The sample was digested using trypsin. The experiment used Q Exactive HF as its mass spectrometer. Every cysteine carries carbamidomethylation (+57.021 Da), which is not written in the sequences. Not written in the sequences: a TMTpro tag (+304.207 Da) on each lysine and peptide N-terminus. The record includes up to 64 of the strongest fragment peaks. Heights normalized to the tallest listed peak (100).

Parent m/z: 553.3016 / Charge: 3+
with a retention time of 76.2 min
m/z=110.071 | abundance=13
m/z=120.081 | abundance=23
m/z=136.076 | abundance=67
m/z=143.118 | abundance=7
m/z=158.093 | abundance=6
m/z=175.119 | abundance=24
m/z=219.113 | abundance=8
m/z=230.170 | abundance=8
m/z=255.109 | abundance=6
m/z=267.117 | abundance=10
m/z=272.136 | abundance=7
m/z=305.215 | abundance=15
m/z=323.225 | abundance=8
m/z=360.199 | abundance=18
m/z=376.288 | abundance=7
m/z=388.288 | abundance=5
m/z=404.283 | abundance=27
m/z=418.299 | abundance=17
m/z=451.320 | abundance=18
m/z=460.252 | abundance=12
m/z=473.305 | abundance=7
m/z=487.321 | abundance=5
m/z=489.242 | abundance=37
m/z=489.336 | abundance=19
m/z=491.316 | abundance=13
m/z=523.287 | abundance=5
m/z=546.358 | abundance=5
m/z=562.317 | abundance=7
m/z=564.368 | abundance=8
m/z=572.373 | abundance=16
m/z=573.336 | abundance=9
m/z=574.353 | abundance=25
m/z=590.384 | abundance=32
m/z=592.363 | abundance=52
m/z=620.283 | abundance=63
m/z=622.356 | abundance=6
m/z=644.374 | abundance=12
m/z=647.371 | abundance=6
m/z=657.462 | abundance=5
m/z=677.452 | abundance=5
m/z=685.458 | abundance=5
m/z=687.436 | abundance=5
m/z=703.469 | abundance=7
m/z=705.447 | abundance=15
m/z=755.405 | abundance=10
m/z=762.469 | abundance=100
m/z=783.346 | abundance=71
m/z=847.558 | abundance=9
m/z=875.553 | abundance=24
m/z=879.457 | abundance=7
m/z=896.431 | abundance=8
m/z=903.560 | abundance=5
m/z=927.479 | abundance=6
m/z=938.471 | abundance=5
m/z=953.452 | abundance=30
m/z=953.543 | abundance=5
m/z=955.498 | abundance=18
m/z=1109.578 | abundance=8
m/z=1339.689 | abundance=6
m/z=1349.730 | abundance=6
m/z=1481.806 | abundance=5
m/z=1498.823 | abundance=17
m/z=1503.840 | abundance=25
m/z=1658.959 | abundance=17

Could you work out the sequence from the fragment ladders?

Precursor m/z 553.3016 at 3+ works out to 1656.883 Da neutral mass.

Beginning at water plus a proton (19.018), read the y ions from the C-terminus:
y1 175.119: +156.101 = R
y3 360.199: +185.080 = a mass that would fit A + N, or G + Q
y4 489.242: +129.043 = E
y5 620.283: +131.041 = M
y6 783.346: +163.063 = Y
y7 896.431: +113.085 = L/I
y8 953.452: +57.021 = G
MH+ minus the last y ion: 704.44 = an unassigned stretch

b series, read from the N-terminus, beginning at a proton (1.007):
b1 404.283: +403.276 = V with the terminal +304.21
b2 491.316: +87.033 = S
b3 592.363: +101.047 = T
b4 705.447: +113.084 = L/I
b5 762.469: +57.022 = G
b6 875.553: +113.084 = L/I

Sequence with mass gaps: VSTLGLYME[185.080 Da]R. Leu and Ile weigh the same, so both are written L.

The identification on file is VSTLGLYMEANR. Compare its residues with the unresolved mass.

185.080 = AN (calculated 185.080)
Its calculated mass is 1656.883 Da, and the precursor gives 1656.883.

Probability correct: 99%
Ions assigned: 762.469 is b(5), 783.346 is y(6), 136.076 is Imm-Y, 620.283 is y(5), 592.363 is b(3), 489.242 is y(4), 953.452 is y(8), 404.283 is b(1), 574.353 is b(3)-H2O, 175.119 is y(1), 875.553 is b(6), 360.199 is y(3), 705.447 is b(4), 305.215 is cleaved tag, 491.316 is b(2), 847.558 is a(6), 564.368 is a(3), 896.431 is y(7), 473.305 is b(2)-H2O, 272.136 is y(2)-NH3, 376.288 is a(1), 158.093 is y(1)-NH3, 677.452 is a(4), 687.436 is b(4)-H2O